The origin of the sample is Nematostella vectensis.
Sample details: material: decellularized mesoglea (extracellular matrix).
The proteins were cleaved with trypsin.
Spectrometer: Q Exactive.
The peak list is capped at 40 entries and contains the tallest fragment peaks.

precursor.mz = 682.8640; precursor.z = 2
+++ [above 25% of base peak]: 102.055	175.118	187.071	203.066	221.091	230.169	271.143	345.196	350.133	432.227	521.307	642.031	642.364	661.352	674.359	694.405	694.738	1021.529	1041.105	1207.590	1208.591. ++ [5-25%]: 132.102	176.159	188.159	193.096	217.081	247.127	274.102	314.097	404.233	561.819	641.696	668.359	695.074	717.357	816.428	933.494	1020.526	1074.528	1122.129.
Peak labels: y1 175.118; intact tag 230.169; b1 345.196; a2 404.233; b2 432.227; b5 717.357; b6 816.428; y9 933.494; y10 1020.526
ID: [TMT6plex]-DSPSTVTSSVR - confident
Mods: a TMT 6/10/11-plex tag on the N-terminus
Theoretical neutral mass: 1363.7146 Da
Bonds covered: 5 of 10
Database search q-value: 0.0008
Measured neutral mass: 1363.713 Da
Order taken from the database: P3-T5, T7-V10